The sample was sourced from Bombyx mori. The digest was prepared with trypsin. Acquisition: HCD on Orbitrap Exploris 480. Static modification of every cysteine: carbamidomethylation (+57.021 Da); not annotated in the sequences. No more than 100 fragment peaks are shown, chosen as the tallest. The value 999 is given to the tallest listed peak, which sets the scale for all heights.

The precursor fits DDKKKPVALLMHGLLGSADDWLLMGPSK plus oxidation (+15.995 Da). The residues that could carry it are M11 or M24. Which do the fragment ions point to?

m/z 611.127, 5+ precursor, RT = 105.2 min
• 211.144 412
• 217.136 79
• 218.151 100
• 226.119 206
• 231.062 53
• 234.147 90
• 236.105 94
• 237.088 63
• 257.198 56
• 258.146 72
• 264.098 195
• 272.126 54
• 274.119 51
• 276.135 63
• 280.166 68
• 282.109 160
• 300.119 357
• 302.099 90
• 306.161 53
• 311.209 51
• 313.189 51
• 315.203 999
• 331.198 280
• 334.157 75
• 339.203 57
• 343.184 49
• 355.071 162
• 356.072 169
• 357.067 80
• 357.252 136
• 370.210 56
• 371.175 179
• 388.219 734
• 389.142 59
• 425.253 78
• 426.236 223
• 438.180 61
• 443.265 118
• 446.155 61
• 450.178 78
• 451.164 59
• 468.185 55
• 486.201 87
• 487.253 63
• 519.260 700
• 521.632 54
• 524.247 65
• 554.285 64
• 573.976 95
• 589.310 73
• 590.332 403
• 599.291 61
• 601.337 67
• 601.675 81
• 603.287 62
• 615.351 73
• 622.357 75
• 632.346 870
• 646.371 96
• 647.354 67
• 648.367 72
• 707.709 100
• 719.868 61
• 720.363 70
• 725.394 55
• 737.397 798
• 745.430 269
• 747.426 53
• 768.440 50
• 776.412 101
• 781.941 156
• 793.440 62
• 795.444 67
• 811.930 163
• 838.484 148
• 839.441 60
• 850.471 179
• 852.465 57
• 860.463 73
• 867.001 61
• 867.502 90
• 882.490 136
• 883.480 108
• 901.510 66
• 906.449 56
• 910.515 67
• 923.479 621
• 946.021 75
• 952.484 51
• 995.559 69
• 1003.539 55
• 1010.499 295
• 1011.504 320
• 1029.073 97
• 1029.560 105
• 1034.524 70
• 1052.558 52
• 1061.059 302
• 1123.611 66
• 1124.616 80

Looking at y5 at 519.260, y6 at 632.346 and b20^2 at 1061.059, the match is with M11, not with M24. With the modification at M11, the peptide reads DDKKKPVALLM(+15.99)HGLLGSADDWLLMGPSK.

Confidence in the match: 99%
Explained peaks: y6 632.346, y4 388.219, y5 519.260, b20^2 1061.059, y3 331.198, y7 745.430, b14^2 781.941, b15^2 838.484, b20^3 707.709, b16^2+i 867.502, int(ADD) 302.099, y2 234.147, b18^2 946.021, b5 615.351, int(LGS) 258.146, b17^2 910.515, b17-H2O^2 901.510, b4 487.253, b16^2 867.001, y4-H2O 370.210, b19^2 1003.539, b13^2 725.394, b14^3 521.632, b2 231.062, b20-NH3^2 1052.558, y3-H2O 313.189